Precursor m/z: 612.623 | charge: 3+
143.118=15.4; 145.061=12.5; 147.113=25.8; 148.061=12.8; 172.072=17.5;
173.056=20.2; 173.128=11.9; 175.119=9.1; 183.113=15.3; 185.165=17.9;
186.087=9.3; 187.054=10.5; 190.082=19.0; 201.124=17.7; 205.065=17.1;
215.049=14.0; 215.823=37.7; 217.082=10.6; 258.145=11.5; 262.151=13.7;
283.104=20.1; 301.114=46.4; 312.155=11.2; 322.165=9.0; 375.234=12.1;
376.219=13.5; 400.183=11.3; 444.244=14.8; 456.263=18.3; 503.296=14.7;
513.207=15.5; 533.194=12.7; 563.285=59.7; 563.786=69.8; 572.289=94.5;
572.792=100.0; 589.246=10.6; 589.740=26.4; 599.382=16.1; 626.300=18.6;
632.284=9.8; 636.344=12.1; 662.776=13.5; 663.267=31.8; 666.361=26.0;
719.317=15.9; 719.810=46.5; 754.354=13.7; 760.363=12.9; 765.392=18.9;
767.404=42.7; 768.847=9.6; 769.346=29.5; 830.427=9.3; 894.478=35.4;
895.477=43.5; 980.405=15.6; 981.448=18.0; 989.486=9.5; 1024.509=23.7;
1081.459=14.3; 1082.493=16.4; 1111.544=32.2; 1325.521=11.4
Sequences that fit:
#1 IM(ox)HDIQTSEEM(ox)LTQK	90%
PTMs: oxidation on M2 and oxidation on M11 | Calculated mass: 1834.8441 Da | Matched intensity: 12% | Bond coverage: 8 of 14 | Source protein: IKBKB interacting protein (IKBIP, A0AAA9RXF3) | Protein positions: 148-162 | Species: Bos taurus
What each peak is:
147.113 y1
376.219 y3
636.344 y5
765.392 y6
981.448 y8
1082.493 y9
513.207 b4
626.300 b5
754.354 b6
258.145 y2-NH3
830.427 y7-CH4SO
Probably co-isolated: ISEQTYQLSR [z=2] - y1 175.119, b2 201.124, y2 262.151, y3 375.234, y4 503.296, y5 666.361, y6 767.404, y8 1024.509, y9 1111.544

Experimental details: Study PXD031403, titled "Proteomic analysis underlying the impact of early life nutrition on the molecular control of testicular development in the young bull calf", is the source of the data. Origin (species): Bos taurus. Sample conditions: material: testes parenchyma. Digestion protease: trypsin. The instrument was Q Exactive, and the fragmentation method was HCD.